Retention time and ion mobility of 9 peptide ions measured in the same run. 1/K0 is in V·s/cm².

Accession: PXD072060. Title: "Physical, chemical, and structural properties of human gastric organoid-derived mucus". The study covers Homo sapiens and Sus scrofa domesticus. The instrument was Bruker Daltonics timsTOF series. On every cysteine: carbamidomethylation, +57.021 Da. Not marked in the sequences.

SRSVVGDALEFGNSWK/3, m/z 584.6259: 64.9 min, 1/K0 0.808
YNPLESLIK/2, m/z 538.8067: 57.5 min, 1/K0 0.834
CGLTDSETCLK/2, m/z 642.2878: 31.7 min, 1/K0 0.888
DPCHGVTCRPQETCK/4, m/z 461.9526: 37.8 min, 1/K0 0.746
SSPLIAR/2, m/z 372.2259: 32.7 min, 1/K0 0.708
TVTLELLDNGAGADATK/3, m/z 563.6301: 49.5 min, 1/K0 0.822
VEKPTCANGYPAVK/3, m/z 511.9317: 36.4 min, 1/K0 0.794
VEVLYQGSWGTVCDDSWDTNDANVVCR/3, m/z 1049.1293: 56.1 min, 1/K0 0.988
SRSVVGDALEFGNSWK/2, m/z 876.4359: 65.2 min, 1/K0 1.025